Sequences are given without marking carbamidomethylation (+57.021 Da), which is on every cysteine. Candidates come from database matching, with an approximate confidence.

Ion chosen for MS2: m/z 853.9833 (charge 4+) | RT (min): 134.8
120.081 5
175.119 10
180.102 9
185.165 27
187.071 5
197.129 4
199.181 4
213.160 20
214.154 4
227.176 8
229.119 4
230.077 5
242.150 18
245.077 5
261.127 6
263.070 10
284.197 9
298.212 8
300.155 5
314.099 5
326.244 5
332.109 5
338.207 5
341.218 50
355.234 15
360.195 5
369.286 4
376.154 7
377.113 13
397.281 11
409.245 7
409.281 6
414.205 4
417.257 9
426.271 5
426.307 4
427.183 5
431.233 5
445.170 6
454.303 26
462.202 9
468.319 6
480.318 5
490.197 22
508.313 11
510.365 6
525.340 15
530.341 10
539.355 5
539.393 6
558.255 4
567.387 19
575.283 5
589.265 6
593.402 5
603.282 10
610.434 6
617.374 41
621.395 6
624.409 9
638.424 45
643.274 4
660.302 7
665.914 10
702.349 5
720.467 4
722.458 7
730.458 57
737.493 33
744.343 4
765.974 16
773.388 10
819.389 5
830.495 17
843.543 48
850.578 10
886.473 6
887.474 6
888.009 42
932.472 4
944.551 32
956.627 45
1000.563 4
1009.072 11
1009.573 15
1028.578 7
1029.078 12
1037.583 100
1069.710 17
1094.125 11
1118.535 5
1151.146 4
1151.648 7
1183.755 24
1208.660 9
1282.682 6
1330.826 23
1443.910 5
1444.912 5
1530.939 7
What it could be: {"VLQLLAVIM(ox)DNIGEIDESLFNLLILSLNKR": 0.99}
Formula: C154H262N38O46S
Intensity explained: 84%
Cleavages seen: 27 of 29
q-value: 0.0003
From protein: Condensin complex subunit 3 (YCG1, Q06680)
Species: Saccharomyces cerevisiae
Order not shown by the fragments: V1-L2, N28-K29
Ion assignments: 120.081 (F immonium), 175.119 (y1), 185.165 (a2), 187.071 (internal GE), 199.181 (internal LL-CO), 213.160 (b2), 214.154 (internal LQ-CO), 227.176 (internal LL), 229.119 (internal ID), 230.077 (internal DN), 242.150 (internal LQ), 245.077 (internal DE), 261.127 (internal IM(ox)), 263.070 (internal M(ox)D), 284.197 (internal LAV), 298.212 (internal LLA), 300.155 (internal IGE), 314.099 (internal DES-H2O), 332.109 (internal DES), 341.218 (b3), 355.234 (internal LQL), 360.195 (internal VIM(ox)), 376.154 (internal IM(ox)D), 377.113 (internal M(ox)DN), 397.281 (internal LLAV), 417.257 (y3), 426.271 (internal QLLA), 426.307 (a4), 431.233 (internal AVIM(ox)), 454.303 (b4), 468.319 (internal LQLL), 490.197 (internal IM(ox)DN), 530.341 (y4), 539.393 (a5), 567.387 (b5), 610.434 (a6), 617.374 (y5), 621.395 (b6-NH3), 638.424 (b6), 665.914 (y11^2), 720.467 (b7-NH3), 722.458 (y12^2), 730.458 (y6), 737.493 (b7), 765.974 (y13^2), 830.495 (y14^2), 843.543 (y7), 850.578 (b8), 888.009 (y15^2), 944.551 (y16^2), 956.627 (y8), 1000.563 (y17-NH3^2), 1009.072 (y17^2), 1009.573 (y17^2+i), 1028.578 (y18-H2O^2), 1029.078 (y18-NH3^2), 1037.583 (y18^2), 1069.710 (y9), 1094.125 (y19^2), 1151.146 (y20^2), 1151.648 (y20^2+i), 1183.755 (y10), 1208.660 (y21^2), 1330.826 (y11), 1443.910 (y12), 1444.912 (y12+i), 1530.939 (y13)

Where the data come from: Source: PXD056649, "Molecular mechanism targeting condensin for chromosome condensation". The sample was sourced from Saccharomyces cerevisiae. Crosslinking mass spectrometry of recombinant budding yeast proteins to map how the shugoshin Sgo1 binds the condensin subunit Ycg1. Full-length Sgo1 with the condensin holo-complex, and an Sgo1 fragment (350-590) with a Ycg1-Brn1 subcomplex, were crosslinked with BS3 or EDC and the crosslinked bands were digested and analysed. Experimental condition: material: recombinant full-length Sgo1 with condensin holo-complex; treatment: BS3 crosslinking; extract: gel band, GluC then trypsin digest. Digestion protease: trypsin. Spectrometer: Orbitrap Fusion Lumos.